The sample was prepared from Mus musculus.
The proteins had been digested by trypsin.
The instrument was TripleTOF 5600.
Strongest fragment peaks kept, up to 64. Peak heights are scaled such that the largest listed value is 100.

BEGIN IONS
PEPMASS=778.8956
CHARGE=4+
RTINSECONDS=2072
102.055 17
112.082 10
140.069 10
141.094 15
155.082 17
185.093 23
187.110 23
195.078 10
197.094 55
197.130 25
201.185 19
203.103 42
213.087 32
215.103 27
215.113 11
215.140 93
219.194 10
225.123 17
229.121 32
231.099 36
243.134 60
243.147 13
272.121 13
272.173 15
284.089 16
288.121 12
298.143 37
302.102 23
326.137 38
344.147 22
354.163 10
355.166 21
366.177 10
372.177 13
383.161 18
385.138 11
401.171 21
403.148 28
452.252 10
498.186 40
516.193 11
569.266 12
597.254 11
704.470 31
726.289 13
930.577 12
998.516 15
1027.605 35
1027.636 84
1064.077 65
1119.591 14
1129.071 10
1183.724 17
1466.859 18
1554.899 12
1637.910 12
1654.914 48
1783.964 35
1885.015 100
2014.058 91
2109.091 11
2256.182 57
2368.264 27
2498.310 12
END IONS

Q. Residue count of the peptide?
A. The peptide is 25 residues long.

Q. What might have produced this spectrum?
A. [+42.0106]-ATEGDVELELETETSGPERPPEK[+304.2054]PR, very strong, 99%

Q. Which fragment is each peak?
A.
ion	m/z
y2	272.173
y3	704.470
y5	930.577
y6	1027.605
y7	1183.724
y10	1466.859
y12	1654.914
y13	1783.964
y14	1885.015
y15	2014.058
y16++	1064.077
y17	2256.182
y19	2498.310
b2	215.103
b3	344.147
b4	401.171
b5	516.193
y12-NH3	1637.910
y15-H2O++	998.516
y16-H2O	2109.091
y17-H2O++	1119.591
b2-H2O	197.094
b3-H2O	326.137
b4-H2O	383.161
b5-H2O	498.186
b6-H2O	597.254
b7-H2O	726.289
a2	187.110
int GP	155.082
int TE-CO	203.103
int TE-H2O	213.087
int EL-CO	215.140
int EL-H2O	225.123
int TE	231.099
int EL	243.134
int TEG	288.121
int ELE	372.177
int TEGD	403.148
Imm-E	102.055

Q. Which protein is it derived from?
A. Huntingtin-interacting protein K (Hypk, Q9CR41), residues 2 to 26.